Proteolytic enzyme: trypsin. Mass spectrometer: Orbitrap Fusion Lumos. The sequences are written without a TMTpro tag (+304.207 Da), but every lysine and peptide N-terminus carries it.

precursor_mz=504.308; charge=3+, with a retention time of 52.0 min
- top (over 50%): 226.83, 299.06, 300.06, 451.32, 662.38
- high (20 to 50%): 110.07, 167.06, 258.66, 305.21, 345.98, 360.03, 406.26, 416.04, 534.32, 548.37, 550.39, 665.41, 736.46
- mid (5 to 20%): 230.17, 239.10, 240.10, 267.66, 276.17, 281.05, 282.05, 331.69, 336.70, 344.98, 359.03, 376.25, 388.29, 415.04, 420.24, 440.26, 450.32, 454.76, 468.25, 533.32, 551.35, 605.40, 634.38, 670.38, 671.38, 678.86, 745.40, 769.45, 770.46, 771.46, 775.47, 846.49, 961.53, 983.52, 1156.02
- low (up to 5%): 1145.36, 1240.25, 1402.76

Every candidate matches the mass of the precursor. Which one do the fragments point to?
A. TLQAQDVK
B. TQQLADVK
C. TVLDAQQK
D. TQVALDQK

Selected: B, TQQLADVK. In terms of matched b and y ions, the counts are 6 for A, 10 for B, 2 for C and 3 for D.

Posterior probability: 99%
Interpreted peaks: {"305.21": "tag ion", "406.26": "b1", "451.32": "y1", "534.32": "b2", "550.39": "y2", "634.38": "a3", "662.38": "b3", "665.41": "y3", "736.46": "y4", "775.47": "b4", "846.49": "b5", "961.53": "b6"}